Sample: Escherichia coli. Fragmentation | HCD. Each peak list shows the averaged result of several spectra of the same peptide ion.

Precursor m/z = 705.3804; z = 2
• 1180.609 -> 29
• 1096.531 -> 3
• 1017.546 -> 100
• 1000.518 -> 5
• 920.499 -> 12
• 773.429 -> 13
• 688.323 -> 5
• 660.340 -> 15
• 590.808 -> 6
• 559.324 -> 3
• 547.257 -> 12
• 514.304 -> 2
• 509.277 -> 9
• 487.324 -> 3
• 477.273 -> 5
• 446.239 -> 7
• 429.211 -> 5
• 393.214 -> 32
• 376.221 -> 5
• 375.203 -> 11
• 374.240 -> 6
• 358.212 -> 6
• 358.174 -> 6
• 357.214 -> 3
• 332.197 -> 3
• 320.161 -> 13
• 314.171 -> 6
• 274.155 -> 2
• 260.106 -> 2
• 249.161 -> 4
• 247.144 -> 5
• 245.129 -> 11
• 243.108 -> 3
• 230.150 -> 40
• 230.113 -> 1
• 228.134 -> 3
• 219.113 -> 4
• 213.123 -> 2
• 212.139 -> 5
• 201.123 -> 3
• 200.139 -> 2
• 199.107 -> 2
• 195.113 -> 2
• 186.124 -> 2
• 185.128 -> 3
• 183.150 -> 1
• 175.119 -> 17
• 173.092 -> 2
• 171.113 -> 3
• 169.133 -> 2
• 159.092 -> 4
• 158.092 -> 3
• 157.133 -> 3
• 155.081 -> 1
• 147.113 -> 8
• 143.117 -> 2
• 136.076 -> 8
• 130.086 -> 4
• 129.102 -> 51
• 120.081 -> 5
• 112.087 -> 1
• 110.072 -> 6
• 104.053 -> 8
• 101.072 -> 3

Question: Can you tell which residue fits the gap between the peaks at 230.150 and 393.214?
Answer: The match is tyrosine (Y): gap 163.064, residue mass 163.063.

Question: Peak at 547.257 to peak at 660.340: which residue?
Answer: That is a gap of 113.083, so it matches leucine or isoleucine (L/I) (residue mass 113.084).

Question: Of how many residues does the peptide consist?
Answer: It contains 12 residues.

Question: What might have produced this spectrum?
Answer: TKYPFLLSNGNR
Posterior probability: 0.99

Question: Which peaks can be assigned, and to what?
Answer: 112.09 -> immonium R-NH3; 120.08 -> immonium F; 136.08 -> immonium Y; 158.09 -> y(1)-NH3; 175.12 -> y(1); 201.12 -> int(LS); 212.14 -> b(2)-H2O; 213.12 -> b(2)-NH3; 230.15 -> b(2); 245.13 -> int(PF); 358.21 -> int(PFL); 374.24 -> int(FLL); 375.20 -> b(3)-H2O; 393.21 -> b(3); 509.28 -> y(9)^2; 547.26 -> y(5); 590.81 -> y(10)^2; 660.34 -> y(6); 773.43 -> y(7); 920.50 -> y(8); 1000.52 -> y(9)-NH3; 1017.55 -> y(9); 1180.61 -> y(10)

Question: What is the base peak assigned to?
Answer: The identity of the m/z 1017.546 peak is y(9): the last 9 residues (PFLLSNGNR), charge 1+.